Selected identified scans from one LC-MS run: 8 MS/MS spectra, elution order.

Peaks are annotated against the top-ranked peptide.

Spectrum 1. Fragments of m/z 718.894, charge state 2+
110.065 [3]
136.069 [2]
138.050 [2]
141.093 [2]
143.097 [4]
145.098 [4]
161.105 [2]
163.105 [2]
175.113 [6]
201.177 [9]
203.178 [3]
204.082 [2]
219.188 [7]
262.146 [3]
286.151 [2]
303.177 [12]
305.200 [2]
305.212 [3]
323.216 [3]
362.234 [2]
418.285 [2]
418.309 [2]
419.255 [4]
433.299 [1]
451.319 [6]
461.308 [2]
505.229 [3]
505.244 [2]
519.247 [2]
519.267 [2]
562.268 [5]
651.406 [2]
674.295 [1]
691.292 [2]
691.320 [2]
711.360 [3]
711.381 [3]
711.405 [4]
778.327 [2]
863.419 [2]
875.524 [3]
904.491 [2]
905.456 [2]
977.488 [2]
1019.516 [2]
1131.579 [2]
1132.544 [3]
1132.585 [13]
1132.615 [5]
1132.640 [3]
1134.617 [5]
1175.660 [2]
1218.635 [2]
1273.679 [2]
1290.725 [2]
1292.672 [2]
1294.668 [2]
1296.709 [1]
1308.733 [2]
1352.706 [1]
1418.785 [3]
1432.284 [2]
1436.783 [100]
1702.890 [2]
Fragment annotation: 286.151 -> y2-NH3; 303.177 -> y2; 362.234 -> b1; 433.299 -> a2; 461.308 -> b2; 505.229 -> y4; 562.268 -> y5; 875.524 -> b6; 1134.617 -> b9; 1436.783 -> precursor
Matches:
1) (+304.21)-GVLSVDGSDQR - strong, 90%
Mods: an iTRAQ 8-plex tag on the N-terminus; Share of listed intensity explained: 47%; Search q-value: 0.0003

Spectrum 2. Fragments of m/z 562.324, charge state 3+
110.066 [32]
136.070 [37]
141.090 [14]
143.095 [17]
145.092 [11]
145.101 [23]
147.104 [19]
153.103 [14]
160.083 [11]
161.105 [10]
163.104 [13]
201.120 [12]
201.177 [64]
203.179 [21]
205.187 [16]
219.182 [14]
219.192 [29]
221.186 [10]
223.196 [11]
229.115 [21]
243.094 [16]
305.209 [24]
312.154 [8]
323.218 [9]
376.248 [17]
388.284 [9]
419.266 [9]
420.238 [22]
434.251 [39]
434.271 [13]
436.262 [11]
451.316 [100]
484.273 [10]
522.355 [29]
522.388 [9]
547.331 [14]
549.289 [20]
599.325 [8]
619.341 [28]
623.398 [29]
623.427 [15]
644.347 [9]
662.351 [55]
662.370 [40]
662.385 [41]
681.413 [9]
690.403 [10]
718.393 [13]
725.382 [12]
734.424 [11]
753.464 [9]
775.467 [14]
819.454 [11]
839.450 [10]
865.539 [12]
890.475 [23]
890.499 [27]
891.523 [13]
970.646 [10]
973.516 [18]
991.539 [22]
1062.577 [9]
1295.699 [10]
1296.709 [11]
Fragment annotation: 434.251 -> b1; 451.316 -> y1; 522.355 -> y2; 547.331 -> b2; 623.398 -> y3; 644.347 -> b3-H2O; 662.370 -> b3; 890.475 -> b5; 973.516 -> b6-H2O; 991.539 -> b6; 1062.577 -> b7
Matches:
1) (+304.21)-ELDLDTATAK(+304.21) - very strong, 99%
Mods: an iTRAQ 8-plex tag on the N-terminus and an iTRAQ 8-plex tag on K10; Share of listed intensity explained: 27%; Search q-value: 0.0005

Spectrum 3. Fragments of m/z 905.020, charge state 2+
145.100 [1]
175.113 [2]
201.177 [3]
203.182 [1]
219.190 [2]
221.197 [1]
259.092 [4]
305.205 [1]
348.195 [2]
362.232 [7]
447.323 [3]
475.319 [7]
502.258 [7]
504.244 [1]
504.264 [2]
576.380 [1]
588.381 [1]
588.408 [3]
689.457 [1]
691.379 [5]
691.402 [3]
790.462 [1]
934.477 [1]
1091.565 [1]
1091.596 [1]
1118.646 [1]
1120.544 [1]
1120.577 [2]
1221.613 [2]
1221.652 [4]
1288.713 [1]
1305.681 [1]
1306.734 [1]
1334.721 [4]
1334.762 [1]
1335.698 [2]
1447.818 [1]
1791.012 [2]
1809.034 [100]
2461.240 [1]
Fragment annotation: 362.232 -> b1; 447.323 -> a2; 475.319 -> b2; 502.258 -> y5-NH3; 588.408 -> b3; 689.457 -> b4; 691.379 -> y7; 934.477 -> y9; 1118.646 -> b8; 1120.577 -> y11; 1221.613 -> y12; 1334.721 -> y13
Matches:
1) (+304.21)-GILTSVQDTASSVAR - strong, 90%
Mods: an iTRAQ 8-plex tag on the N-terminus; Share of listed intensity explained: 23%; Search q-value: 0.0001

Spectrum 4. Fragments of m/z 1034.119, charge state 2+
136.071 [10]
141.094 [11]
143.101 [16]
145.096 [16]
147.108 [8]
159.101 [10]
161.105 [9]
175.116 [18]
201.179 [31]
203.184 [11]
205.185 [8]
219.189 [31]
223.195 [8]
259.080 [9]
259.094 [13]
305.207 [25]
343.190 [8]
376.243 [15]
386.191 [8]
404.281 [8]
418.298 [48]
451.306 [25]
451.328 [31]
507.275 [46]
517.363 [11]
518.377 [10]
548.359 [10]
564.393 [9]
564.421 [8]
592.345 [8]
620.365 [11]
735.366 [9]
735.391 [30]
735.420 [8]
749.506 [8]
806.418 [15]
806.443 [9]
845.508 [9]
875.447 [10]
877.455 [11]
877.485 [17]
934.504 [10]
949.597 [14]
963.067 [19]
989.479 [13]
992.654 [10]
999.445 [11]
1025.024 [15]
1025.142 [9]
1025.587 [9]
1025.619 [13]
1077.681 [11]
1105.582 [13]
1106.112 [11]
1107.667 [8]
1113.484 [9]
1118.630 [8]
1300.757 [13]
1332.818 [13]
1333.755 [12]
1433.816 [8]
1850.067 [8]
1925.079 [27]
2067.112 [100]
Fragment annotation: 507.275 -> b2; 564.393 -> y2; 620.365 -> b3; 735.391 -> b4; 806.418 -> b5; 877.455 -> b6; 949.597 -> y6; 1025.587 -> precursor-NH3(2+); 1332.818 -> y10
Matches:
1) (+304.21)-SDIDAALQSLNALK(+304.21) - very strong, 99%
Mods: an iTRAQ 8-plex tag on the N-terminus and an iTRAQ 8-plex tag on K14; Share of listed intensity explained: 16%; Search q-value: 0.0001

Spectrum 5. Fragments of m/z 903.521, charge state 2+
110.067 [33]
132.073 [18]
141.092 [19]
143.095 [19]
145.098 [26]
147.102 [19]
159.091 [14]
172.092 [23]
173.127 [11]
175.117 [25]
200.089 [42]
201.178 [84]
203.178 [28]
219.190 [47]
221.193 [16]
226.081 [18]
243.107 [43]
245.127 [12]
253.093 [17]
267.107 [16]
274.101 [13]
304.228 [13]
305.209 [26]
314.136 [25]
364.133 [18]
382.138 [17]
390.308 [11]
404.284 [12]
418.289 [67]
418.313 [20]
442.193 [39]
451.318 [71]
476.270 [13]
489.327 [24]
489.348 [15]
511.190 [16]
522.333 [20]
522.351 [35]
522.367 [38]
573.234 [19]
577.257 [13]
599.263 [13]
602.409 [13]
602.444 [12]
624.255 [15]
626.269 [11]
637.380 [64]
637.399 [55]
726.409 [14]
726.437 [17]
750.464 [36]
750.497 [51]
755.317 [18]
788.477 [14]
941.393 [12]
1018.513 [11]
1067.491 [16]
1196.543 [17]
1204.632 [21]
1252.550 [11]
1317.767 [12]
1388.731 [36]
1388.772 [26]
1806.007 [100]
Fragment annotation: 159.091 -> Imm-W; 175.117 -> y1; 305.209 -> whole tag; 390.308 -> a1; 418.289 -> b1; 476.270 -> y4; 489.327 -> b2; 602.409 -> b3; 726.409 -> y6; 788.477 -> b4; 1018.513 -> y8; 1388.731 -> y11
Matches:
1) (+304.21)-LALWYEHLGMIR - strong, 90%
Mods: an iTRAQ 8-plex tag on the N-terminus; Share of listed intensity explained: 16%; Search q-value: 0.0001

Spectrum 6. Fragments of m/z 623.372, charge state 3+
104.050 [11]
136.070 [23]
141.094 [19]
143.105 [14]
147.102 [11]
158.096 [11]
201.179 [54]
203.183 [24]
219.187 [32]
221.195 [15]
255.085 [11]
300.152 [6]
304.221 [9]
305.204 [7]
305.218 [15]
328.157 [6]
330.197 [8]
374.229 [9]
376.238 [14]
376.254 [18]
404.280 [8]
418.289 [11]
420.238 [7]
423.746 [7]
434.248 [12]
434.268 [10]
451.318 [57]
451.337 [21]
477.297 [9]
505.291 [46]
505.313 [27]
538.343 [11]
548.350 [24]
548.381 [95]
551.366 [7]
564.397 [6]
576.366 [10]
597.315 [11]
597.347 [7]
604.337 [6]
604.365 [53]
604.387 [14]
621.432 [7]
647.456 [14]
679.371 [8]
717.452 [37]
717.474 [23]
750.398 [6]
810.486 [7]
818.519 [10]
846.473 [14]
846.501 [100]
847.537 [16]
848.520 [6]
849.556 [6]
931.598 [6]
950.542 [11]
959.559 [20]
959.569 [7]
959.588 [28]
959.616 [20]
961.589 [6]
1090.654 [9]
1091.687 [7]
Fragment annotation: 104.050 -> Imm-M; 305.218 -> whole tag; 376.254 -> b1; 451.318 -> y1; 477.297 -> a2; 505.291 -> b2; 548.381 -> y2; 576.366 -> a3; 604.365 -> b3; 647.456 -> y3; 717.452 -> b4; 846.501 -> b5; 959.569 -> b6
Matches:
1) (+304.21)-AEVLELMMVPK(+304.21) - very strong, 99%
Mods: an iTRAQ 8-plex tag on the N-terminus and an iTRAQ 8-plex tag on K11; Share of listed intensity explained: 41%; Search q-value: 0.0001

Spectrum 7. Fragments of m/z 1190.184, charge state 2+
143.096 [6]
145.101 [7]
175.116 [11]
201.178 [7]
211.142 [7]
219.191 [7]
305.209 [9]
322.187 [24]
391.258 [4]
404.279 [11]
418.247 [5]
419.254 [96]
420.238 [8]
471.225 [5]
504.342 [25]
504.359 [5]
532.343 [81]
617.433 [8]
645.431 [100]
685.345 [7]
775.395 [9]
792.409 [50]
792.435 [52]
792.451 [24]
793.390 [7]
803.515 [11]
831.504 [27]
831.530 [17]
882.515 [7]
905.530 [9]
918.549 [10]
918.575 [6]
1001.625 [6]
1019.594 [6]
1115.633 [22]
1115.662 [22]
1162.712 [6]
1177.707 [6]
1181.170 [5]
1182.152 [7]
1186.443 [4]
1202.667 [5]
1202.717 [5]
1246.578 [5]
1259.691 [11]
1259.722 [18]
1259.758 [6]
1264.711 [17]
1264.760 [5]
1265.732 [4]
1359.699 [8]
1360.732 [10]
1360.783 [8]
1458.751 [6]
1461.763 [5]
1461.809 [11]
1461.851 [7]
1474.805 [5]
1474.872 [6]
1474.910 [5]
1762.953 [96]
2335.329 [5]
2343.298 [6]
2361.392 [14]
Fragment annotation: 175.116 -> y1; 322.187 -> y2; 391.258 -> a1; 419.254 -> b1; 471.225 -> int PLME; 504.342 -> a2; 532.343 -> b2; 617.433 -> a3; 645.431 -> b3; 775.395 -> y6-NH3; 792.409 -> y6; 803.515 -> a4; 831.504 -> b4; 918.549 -> b5; 1019.594 -> b6; 1115.633 -> y9; 1181.170 -> precursor-H2O(2+); 1202.667 -> y10; 1259.691 -> y11; 1360.732 -> y12; 1461.763 -> y13; 1474.805 -> b11
Matches:
1) (+304.21)-NILWSTTGSPLIPLMEFR - very strong, 99%
Mods: an iTRAQ 8-plex tag on the N-terminus; Share of listed intensity explained: 52%; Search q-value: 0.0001

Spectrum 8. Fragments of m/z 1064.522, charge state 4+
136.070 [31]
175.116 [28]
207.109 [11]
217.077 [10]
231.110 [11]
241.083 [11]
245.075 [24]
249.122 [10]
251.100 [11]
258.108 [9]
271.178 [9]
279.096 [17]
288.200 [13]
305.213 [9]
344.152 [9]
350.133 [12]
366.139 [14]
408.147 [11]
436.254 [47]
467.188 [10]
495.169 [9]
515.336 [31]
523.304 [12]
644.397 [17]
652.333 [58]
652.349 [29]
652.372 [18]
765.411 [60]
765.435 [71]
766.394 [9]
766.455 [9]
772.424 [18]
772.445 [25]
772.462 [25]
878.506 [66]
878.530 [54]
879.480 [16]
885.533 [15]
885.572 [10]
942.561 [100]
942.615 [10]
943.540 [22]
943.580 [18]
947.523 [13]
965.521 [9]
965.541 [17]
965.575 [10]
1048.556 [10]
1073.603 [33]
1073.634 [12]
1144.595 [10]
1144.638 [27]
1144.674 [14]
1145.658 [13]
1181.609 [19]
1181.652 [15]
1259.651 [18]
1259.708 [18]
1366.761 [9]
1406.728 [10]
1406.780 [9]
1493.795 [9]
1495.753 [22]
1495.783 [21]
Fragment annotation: 175.116 -> y1; 271.178 -> y2-NH3; 288.200 -> y2; 305.213 -> whole tag; 436.254 -> b1; 515.336 -> y4; 652.333 -> b3; 765.411 -> b4; 772.424 -> y6; 878.506 -> b5; 885.533 -> y7; 947.523 -> b6-H2O; 965.521 -> b6; 1048.556 -> b7-H2O; 1073.603 -> y9; 1144.595 -> y10; 1181.609 -> b8; 1259.651 -> y11; 1406.728 -> y12; 1495.753 -> b11
Matches:
1) (+304.21)-MSELLSTDGQEFFTSYDEVYDSFDAMGLQENLLR - strong, 90%
Mods: an iTRAQ 8-plex tag on the N-terminus; Share of listed intensity explained: 37%; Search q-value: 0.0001

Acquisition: Derived from Arachis hypogaea. iTRAQ-labelled peptides pooled, fractionated by high-pH (pH 9.8) reversed-phase HPLC on a Prominence system, fractions analysed on a TripleTOF 5600. The protein sample was treated with trypsin for digestion. What were the spectra measured on? TripleTOF 5600.